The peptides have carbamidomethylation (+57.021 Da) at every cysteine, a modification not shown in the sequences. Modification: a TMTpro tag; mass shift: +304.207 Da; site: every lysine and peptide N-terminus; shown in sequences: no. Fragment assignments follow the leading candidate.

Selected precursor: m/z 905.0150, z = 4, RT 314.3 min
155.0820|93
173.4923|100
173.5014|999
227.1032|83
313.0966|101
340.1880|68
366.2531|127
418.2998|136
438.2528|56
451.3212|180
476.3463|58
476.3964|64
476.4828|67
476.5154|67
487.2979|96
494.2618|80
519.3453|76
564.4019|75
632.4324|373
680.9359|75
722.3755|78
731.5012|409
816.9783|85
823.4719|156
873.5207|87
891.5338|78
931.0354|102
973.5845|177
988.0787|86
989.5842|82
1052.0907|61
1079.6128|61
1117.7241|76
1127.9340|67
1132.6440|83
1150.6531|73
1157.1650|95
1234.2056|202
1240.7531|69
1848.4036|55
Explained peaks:
ion	m/z
y1 +K	451.3212
y4 +SFK	1117.7241
y9++	816.9783
y10++ +L	873.5207
y11++ +D	931.0354
y13++ +EL	1052.0907
y15++ +PL	1157.1650
y17++ +PG	1234.2056
b1 +L	418.2998
b2 +T	519.3453
b3 +L	632.4324
b4 +V	731.5012
b5 +C	891.5338
b7 +ST	1079.6128
b8 +A	1150.6531
b8-H2O	1132.6440
internal PG	155.0820
internal PLE	340.1880
internal PGPLE	494.2618
Matches:
1. LTLVCSTAPGPLELDLTGDLESFKK (firm)
Mods: only the fixed ones; Molecular formula: C144[13C]21H273N31[15N]6O49S; Error: +1.5 ppm; Share of listed intensity explained: 47%; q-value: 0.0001; Protein match: Rho GDP-dissociation inhibitor 1 (Arhgdia, Q99PT1); Species: Mus musculus

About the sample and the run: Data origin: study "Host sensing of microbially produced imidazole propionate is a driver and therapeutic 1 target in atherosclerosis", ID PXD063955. The sample was sourced from Mus musculus. Proteins were digested with trypsin. Acquisition: HCD on Orbitrap Fusion.